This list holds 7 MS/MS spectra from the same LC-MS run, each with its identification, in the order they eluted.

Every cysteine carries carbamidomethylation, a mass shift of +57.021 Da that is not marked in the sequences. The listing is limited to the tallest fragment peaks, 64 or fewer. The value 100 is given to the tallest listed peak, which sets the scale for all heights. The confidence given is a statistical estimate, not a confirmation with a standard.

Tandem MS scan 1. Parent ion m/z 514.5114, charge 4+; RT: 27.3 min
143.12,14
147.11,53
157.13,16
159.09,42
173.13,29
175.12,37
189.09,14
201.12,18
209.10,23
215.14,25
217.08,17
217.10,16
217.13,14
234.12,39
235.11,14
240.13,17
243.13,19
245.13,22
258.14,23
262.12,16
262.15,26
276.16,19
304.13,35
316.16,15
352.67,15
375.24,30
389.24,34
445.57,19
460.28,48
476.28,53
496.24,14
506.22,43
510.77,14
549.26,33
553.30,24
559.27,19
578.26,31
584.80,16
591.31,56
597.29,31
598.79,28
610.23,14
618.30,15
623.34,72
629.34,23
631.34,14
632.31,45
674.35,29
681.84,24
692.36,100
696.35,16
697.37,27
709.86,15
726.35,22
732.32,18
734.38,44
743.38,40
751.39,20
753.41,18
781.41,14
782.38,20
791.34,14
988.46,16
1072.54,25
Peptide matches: {"FKDDPEAGKQFVTDTLSR with an M+1 precursor": "99%"}
Modified residues: none; Calculated mass: 2053.0116 Da; Residues the ladder does not order: F1-D4, P5-E6, A7-K9, Q10-F11
Annotated peaks:
143.12,14 (unassigned)
147.11,53 (unassigned)
157.13,16 (unassigned)
159.09,42 (unassigned)
173.13,29 (unassigned)
175.12,37 (y1)
189.09,14 (unassigned)
201.12,18 (unassigned)
209.10,23 (unassigned)
215.14,25 (unassigned)
217.08,17 (unassigned)
217.10,16 (unassigned)
217.13,14 (unassigned)
234.12,39 (unassigned)
235.11,14 (unassigned)
240.13,17 (unassigned)
243.13,19 (unassigned)
245.13,22 (y2-NH3)
258.14,23 (unassigned)
262.12,16 (unassigned)
262.15,26 (y2)
276.16,19 (unassigned)
304.13,35 (unassigned)
316.16,15 (unassigned)
352.67,15 (unassigned)
375.24,30 (y3)
389.24,34 (unassigned)
445.57,19 (unassigned)
460.28,48 (unassigned)
476.28,53 (y4)
496.24,14 (unassigned)
506.22,43 (b4)
510.77,14 (unassigned)
549.26,33 (unassigned)
553.30,24 (unassigned)
559.27,19 (unassigned)
578.26,31 (unassigned)
584.80,16 (unassigned)
591.31,56 (y5)
597.29,31 (unassigned)
598.79,28 (unassigned)
610.23,14 (unassigned)
618.30,15 (unassigned)
623.34,72 (unassigned)
629.34,23 (unassigned)
631.34,14 (unassigned)
632.31,45 (b11 2+)
674.35,29 (y6-H2O)
681.84,24 (b12 2+)
692.36,100 (y6)
696.35,16 (unassigned)
697.37,27 (unassigned)
709.86,15 (unassigned)
726.35,22 (unassigned)
732.32,18 (b6)
734.38,44 (unassigned)
743.38,40 (unassigned)
751.39,20 (unassigned)
753.41,18 (unassigned)
781.41,14 (unassigned)
782.38,20 (unassigned)
791.34,14 (unassigned)
988.46,16 (b9)
1072.54,25 (unassigned)

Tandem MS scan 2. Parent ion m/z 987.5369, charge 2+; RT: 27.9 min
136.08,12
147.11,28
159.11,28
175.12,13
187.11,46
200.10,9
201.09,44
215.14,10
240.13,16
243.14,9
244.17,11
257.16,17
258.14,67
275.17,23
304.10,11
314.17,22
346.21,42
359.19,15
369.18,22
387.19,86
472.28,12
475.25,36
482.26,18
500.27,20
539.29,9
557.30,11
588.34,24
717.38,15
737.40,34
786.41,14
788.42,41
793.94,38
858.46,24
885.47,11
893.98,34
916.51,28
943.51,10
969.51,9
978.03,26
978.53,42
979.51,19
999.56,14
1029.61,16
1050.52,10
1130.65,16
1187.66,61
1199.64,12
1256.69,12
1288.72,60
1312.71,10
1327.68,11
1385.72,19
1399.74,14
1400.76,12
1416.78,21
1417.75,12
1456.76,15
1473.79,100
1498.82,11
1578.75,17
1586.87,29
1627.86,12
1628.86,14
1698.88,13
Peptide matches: {"SVAELGQTGTLKAEIEAQK with an M+1 precursor": "99%"}
Modified residues: none; Calculated mass: 1972.0477 Da; Residues the ladder does not order: none
Annotated peaks:
136.08,12 (unassigned)
147.11,28 (y1)
159.11,28 (a2)
175.12,13 (unassigned)
187.11,46 (b2)
200.10,9 (internal AQ)
201.09,44 (internal AE)
215.14,10 (internal TL)
240.13,16 (b3-H2O)
243.14,9 (internal EL)
244.17,11 (unassigned)
257.16,17 (y2-H2O)
258.14,67 (b3)
275.17,23 (y2)
304.10,11 (unassigned)
314.17,22 (internal AEL)
346.21,42 (y3)
359.19,15 (a4)
369.18,22 (b4-H2O)
387.19,86 (b4)
472.28,12 (a5)
475.25,36 (y4)
482.26,18 (b5-H2O)
500.27,20 (b5)
539.29,9 (b6-H2O)
557.30,11 (b6)
588.34,24 (y5)
717.38,15 (y6)
737.40,34 (y14 2+)
786.41,14 (b8)
788.42,41 (y7)
793.94,38 (y15 2+)
858.46,24 (y16 2+)
885.47,11 (y17-NH3 2+)
893.98,34 (y17 2+)
916.51,28 (y8)
943.51,10 (y18 2+)
969.51,9 (unassigned)
978.03,26 (prec-H2O 2+)
978.53,42 (prec-NH3 2+)
979.51,19 (unassigned)
999.56,14 (unassigned)
1029.61,16 (y9)
1050.52,10 (unassigned)
1130.65,16 (y10)
1187.66,61 (y11)
1199.64,12 (unassigned)
1256.69,12 (b13)
1288.72,60 (y12)
1312.71,10 (unassigned)
1327.68,11 (unassigned)
1385.72,19 (b14)
1399.74,14 (y13-NH3)
1400.76,12 (unassigned)
1416.78,21 (y13)
1417.75,12 (unassigned)
1456.76,15 (y14-NH3)
1473.79,100 (y14)
1498.82,11 (b15)
1578.75,17 (unassigned)
1586.87,29 (y15)
1627.86,12 (b16)
1628.86,14 (b16 13C)
1698.88,13 (b17)

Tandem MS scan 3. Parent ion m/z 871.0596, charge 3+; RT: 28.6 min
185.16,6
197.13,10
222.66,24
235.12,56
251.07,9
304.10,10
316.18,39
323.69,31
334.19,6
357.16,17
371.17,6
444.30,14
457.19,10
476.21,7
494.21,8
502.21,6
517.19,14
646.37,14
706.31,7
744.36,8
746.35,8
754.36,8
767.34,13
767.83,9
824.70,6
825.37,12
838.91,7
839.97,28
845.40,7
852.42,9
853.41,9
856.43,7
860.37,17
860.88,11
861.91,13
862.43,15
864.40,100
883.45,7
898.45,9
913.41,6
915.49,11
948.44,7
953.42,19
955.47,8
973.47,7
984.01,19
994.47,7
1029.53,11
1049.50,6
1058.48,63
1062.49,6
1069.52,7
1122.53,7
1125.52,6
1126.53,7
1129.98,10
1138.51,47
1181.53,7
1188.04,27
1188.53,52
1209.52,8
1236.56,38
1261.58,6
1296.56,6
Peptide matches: {"HPVCPIWGEYGYCQTDSDIRR with an M+2 precursor": "99%"}
Modified residues: only the fixed ones; Calculated mass: 2608.1587 Da; Residues the ladder does not order: P5-I6, G8-E9, Y10-Q14, T15-D16, S17-D18, I19-R21
Annotated peaks:
185.16,6 (unassigned)
197.13,10 (internal PV)
222.66,24 (y3 2+)
235.12,56 (b2)
251.07,9 (unassigned)
304.10,10 (unassigned)
316.18,39 (b3-H2O)
323.69,31 (y5 2+)
334.19,6 (b3)
357.16,17 (internal PVC)
371.17,6 (internal CPI)
444.30,14 (y3)
457.19,10 (unassigned)
476.21,7 (b4-H2O)
494.21,8 (b4)
502.21,6 (unassigned)
517.19,14 (unassigned)
646.37,14 (y5)
706.31,7 (unassigned)
744.36,8 (y6-NH3)
746.35,8 (internal PIWGEY)
754.36,8 (unassigned)
767.34,13 (y12 2+)
767.83,9 (unassigned)
824.70,6 (y20 3+)
825.37,12 (unassigned)
838.91,7 (unassigned)
839.97,28 (unassigned)
845.40,7 (y7-NH3)
852.42,9 (unassigned)
853.41,9 (unassigned)
856.43,7 (unassigned)
860.37,17 (y14 2+)
860.88,11 (unassigned)
861.91,13 (unassigned)
862.43,15 (y7)
864.40,100 (prec-H2O 3+)
883.45,7 (unassigned)
898.45,9 (unassigned)
913.41,6 (unassigned)
915.49,11 (unassigned)
948.44,7 (unassigned)
953.42,19 (y15 2+)
955.47,8 (unassigned)
973.47,7 (y8-NH3)
984.01,19 (unassigned)
994.47,7 (unassigned)
1029.53,11 (unassigned)
1049.50,6 (unassigned)
1058.48,63 (y17 2+)
1062.49,6 (unassigned)
1069.52,7 (unassigned)
1122.53,7 (unassigned)
1125.52,6 (unassigned)
1126.53,7 (unassigned)
1129.98,10 (y18-NH3 2+)
1138.51,47 (y18 2+)
1181.53,7 (unassigned)
1188.04,27 (y19 2+)
1188.53,52 (y19 2+ 13C)
1209.52,8 (b20-NH3 2+)
1236.56,38 (y20 2+)
1261.58,6 (unassigned)
1296.56,6 (y10-NH3)

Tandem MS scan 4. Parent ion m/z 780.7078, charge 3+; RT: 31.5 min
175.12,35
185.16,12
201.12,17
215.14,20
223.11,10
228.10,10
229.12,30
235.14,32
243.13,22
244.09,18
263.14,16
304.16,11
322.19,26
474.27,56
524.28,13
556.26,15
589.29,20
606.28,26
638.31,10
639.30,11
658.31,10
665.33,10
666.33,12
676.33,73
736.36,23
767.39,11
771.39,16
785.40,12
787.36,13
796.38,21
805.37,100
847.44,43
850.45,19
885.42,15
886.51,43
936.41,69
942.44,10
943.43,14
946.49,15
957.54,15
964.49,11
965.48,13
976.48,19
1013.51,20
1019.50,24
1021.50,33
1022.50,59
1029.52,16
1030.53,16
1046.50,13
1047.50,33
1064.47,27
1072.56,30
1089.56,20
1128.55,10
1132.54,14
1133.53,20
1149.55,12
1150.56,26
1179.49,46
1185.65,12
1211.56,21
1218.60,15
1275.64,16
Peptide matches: {"YVKPLTEDTLDQMESDGIER with an M+1 precursor": "99%"}
Modified residues: none; Calculated mass: 2338.0999 Da; Residues the ladder does not order: Y1-V2, K3-D8, T9-L10, G17-I18
Annotated peaks:
175.12,35 (y1)
185.16,12 (unassigned)
201.12,17 (unassigned)
215.14,20 (unassigned)
223.11,10 (unassigned)
228.10,10 (unassigned)
229.12,30 (unassigned)
235.14,32 (a2)
243.13,22 (unassigned)
244.09,18 (unassigned)
263.14,16 (b2)
304.16,11 (y2)
322.19,26 (unassigned)
474.27,56 (y4)
524.28,13 (unassigned)
556.26,15 (internal PLTED)
589.29,20 (y5)
606.28,26 (unassigned)
638.31,10 (unassigned)
639.30,11 (unassigned)
658.31,10 (y6-H2O)
665.33,10 (unassigned)
666.33,12 (unassigned)
676.33,73 (y6)
736.36,23 (unassigned)
767.39,11 (unassigned)
771.39,16 (unassigned)
785.40,12 (unassigned)
787.36,13 (y7-H2O)
796.38,21 (unassigned)
805.37,100 (y7)
847.44,43 (unassigned)
850.45,19 (unassigned)
885.42,15 (unassigned)
886.51,43 (unassigned)
936.41,69 (y8)
942.44,10 (unassigned)
943.43,14 (unassigned)
946.49,15 (b8)
957.54,15 (unassigned)
964.49,11 (unassigned)
965.48,13 (unassigned)
976.48,19 (unassigned)
1013.51,20 (unassigned)
1019.50,24 (unassigned)
1021.50,33 (unassigned)
1022.50,59 (unassigned)
1029.52,16 (b9-H2O)
1030.53,16 (b9-H2O 13C)
1046.50,13 (unassigned)
1047.50,33 (unassigned)
1064.47,27 (y9)
1072.56,30 (unassigned)
1089.56,20 (unassigned)
1128.55,10 (unassigned)
1132.54,14 (unassigned)
1133.53,20 (unassigned)
1149.55,12 (unassigned)
1150.56,26 (unassigned)
1179.49,46 (y10)
1185.65,12 (unassigned)
1211.56,21 (unassigned)
1218.60,15 (unassigned)
1275.64,16 (b11)

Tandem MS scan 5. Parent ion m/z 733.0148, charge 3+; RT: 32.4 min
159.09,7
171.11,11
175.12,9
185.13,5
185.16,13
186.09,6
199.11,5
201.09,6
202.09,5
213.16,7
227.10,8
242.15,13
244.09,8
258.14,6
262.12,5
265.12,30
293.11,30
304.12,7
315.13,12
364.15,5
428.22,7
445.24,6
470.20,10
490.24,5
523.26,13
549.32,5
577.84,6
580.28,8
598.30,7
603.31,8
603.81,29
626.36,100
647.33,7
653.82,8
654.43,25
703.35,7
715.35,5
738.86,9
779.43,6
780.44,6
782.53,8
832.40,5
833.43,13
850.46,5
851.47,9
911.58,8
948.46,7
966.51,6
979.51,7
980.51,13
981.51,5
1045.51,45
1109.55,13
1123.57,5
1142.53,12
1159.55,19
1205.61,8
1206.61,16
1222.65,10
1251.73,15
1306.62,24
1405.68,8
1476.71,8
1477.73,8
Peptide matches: {"YEANEIAVFNPDTNKWER with an M+1 precursor": "90%", "YEAN[+0.9840]EIAVFNPDTNKWER": "10%"}
Modified residues: none; Calculated mass: 2195.0283 Da; Residues the ladder does not order: Y1-E2, N4-I6, T13-K15, W16-E17
Annotated peaks, taking the likeliest candidate:
159.09,7 (Imm-W)
171.11,11 (unassigned)
175.12,9 (y1)
185.13,5 (unassigned)
185.16,13 (unassigned)
186.09,6 (unassigned)
199.11,5 (unassigned)
201.09,6 (unassigned)
202.09,5 (unassigned)
213.16,7 (unassigned)
227.10,8 (unassigned)
242.15,13 (unassigned)
244.09,8 (unassigned)
258.14,6 (unassigned)
262.12,5 (unassigned)
265.12,30 (a2)
293.11,30 (b2)
304.12,7 (unassigned)
315.13,12 (internal EAN)
364.15,5 (b3)
428.22,7 (internal ANEI)
445.24,6 (unassigned)
470.20,10 (unassigned)
490.24,5 (y3)
523.26,13 (y8 2+)
549.32,5 (unassigned)
577.84,6 (unassigned)
580.28,8 (y9 2+)
598.30,7 (unassigned)
603.31,8 (unassigned)
603.81,29 (unassigned)
626.36,100 (unassigned)
647.33,7 (unassigned)
653.82,8 (y10 2+)
654.43,25 (unassigned)
703.35,7 (y11 2+)
715.35,5 (y5-NH3)
738.86,9 (y12 2+)
779.43,6 (unassigned)
780.44,6 (unassigned)
782.53,8 (unassigned)
832.40,5 (unassigned)
833.43,13 (y6)
850.46,5 (unassigned)
851.47,9 (unassigned)
911.58,8 (unassigned)
948.46,7 (y7)
966.51,6 (unassigned)
979.51,7 (unassigned)
980.51,13 (unassigned)
981.51,5 (unassigned)
1045.51,45 (y8)
1109.55,13 (unassigned)
1123.57,5 (unassigned)
1142.53,12 (y9-NH3)
1159.55,19 (y9)
1205.61,8 (unassigned)
1206.61,16 (unassigned)
1222.65,10 (unassigned)
1251.73,15 (unassigned)
1306.62,24 (y10)
1405.68,8 (y11)
1476.71,8 (y12)
1477.73,8 (y12 13C)

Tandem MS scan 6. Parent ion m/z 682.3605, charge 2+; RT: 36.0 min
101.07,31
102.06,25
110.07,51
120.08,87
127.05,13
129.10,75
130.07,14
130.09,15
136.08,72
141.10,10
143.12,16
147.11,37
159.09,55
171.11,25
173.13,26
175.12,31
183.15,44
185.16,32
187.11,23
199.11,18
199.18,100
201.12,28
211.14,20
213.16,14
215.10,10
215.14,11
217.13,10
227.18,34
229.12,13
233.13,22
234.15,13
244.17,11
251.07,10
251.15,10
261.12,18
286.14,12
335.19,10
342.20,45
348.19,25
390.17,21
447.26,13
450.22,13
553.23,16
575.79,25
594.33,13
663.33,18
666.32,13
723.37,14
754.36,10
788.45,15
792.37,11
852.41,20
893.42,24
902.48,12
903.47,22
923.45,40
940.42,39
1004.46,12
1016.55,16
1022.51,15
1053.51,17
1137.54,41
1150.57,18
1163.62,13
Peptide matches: {"LIDVAEEFVNSK": "99%"}
Modified residues: none; Calculated mass: 1362.7031 Da; Residues the ladder does not order: none
Annotated peaks:
101.07,31 (unassigned)
102.06,25 (Imm-E)
110.07,51 (unassigned)
120.08,87 (Imm-F)
127.05,13 (unassigned)
129.10,75 (y1-H2O)
130.07,14 (unassigned)
130.09,15 (y1-NH3)
136.08,72 (unassigned)
141.10,10 (unassigned)
143.12,16 (unassigned)
147.11,37 (y1)
159.09,55 (unassigned)
171.11,25 (unassigned)
173.13,26 (unassigned)
175.12,31 (unassigned)
183.15,44 (unassigned)
185.16,32 (unassigned)
187.11,23 (unassigned)
199.11,18 (unassigned)
199.18,100 (a2)
201.12,28 (unassigned)
211.14,20 (unassigned)
213.16,14 (unassigned)
215.10,10 (unassigned)
215.14,11 (unassigned)
217.13,10 (unassigned)
227.18,34 (b2)
229.12,13 (unassigned)
233.13,22 (unassigned)
234.15,13 (y2)
244.17,11 (unassigned)
251.07,10 (unassigned)
251.15,10 (unassigned)
261.12,18 (unassigned)
286.14,12 (internal DVA)
335.19,10 (unassigned)
342.20,45 (b3)
348.19,25 (y3)
390.17,21 (unassigned)
447.26,13 (y4)
450.22,13 (unassigned)
553.23,16 (unassigned)
575.79,25 (unassigned)
594.33,13 (y5)
663.33,18 (unassigned)
666.32,13 (unassigned)
723.37,14 (y6)
754.36,10 (unassigned)
788.45,15 (unassigned)
792.37,11 (unassigned)
852.41,20 (y7)
893.42,24 (unassigned)
902.48,12 (unassigned)
903.47,22 (unassigned)
923.45,40 (y8)
940.42,39 (unassigned)
1004.46,12 (unassigned)
1016.55,16 (unassigned)
1022.51,15 (y9)
1053.51,17 (unassigned)
1137.54,41 (y10)
1150.57,18 (unassigned)
1163.62,13 (unassigned)

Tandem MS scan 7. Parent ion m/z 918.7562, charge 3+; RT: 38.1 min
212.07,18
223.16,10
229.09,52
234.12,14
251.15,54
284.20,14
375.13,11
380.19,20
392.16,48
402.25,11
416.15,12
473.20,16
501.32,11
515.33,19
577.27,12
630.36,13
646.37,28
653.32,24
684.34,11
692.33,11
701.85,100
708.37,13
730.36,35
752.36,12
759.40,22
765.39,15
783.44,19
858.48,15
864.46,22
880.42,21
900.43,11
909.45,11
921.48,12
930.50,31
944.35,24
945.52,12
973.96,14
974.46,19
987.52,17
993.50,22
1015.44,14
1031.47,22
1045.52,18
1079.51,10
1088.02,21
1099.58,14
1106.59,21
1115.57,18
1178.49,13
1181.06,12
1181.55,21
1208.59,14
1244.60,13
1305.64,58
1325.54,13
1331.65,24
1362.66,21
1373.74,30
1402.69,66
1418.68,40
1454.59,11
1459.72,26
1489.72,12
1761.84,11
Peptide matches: {"NNYWLDWNDLSSEEQVEETRPK with an M+2 precursor": "99%"}
Modified residues: none; Calculated mass: 2751.2413 Da; Residues the ladder does not order: W7-L10, S12-E13, E14-Q15, T19-K22
Annotated peaks:
212.07,18 (b2-NH3)
223.16,10 (unassigned)
229.09,52 (b2)
234.12,14 (unassigned)
251.15,54 (unassigned)
284.20,14 (unassigned)
375.13,11 (b3-NH3)
380.19,20 (unassigned)
392.16,48 (b3)
402.25,11 (unassigned)
416.15,12 (internal DWN)
473.20,16 (unassigned)
501.32,11 (y4)
515.33,19 (unassigned)
577.27,12 (unassigned)
630.36,13 (y5)
646.37,28 (unassigned)
653.32,24 (unassigned)
684.34,11 (unassigned)
692.33,11 (unassigned)
701.85,100 (unassigned)
708.37,13 (unassigned)
730.36,35 (unassigned)
752.36,12 (unassigned)
759.40,22 (y6)
765.39,15 (unassigned)
783.44,19 (unassigned)
858.48,15 (y7)
864.46,22 (unassigned)
880.42,21 (unassigned)
900.43,11 (unassigned)
909.45,11 (unassigned)
921.48,12 (unassigned)
930.50,31 (unassigned)
944.35,24 (unassigned)
945.52,12 (unassigned)
973.96,14 (y16 2+)
974.46,19 (y16 2+ 13C)
987.52,17 (unassigned)
993.50,22 (unassigned)
1015.44,14 (unassigned)
1031.47,22 (y17 2+)
1045.52,18 (unassigned)
1079.51,10 (y18-NH3 2+)
1088.02,21 (y18 2+)
1099.58,14 (unassigned)
1106.59,21 (unassigned)
1115.57,18 (y9)
1178.49,13 (unassigned)
1181.06,12 (y19 2+)
1181.55,21 (unassigned)
1208.59,14 (unassigned)
1244.60,13 (unassigned)
1305.64,58 (unassigned)
1325.54,13 (unassigned)
1331.65,24 (y11)
1362.66,21 (unassigned)
1373.74,30 (unassigned)
1402.69,66 (unassigned)
1418.68,40 (y12)
1454.59,11 (unassigned)
1459.72,26 (unassigned)
1489.72,12 (unassigned)
1761.84,11 (unassigned)

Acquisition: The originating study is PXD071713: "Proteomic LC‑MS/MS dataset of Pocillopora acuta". The sample comes from Pocillopora acuta. Sample details: material: whole larvae (pool of 10); time: stage 4 settler. Proteolysis was carried out with trypsin. Spectra were acquired by HCD fragmentation; the instrument was Q Exactive HF.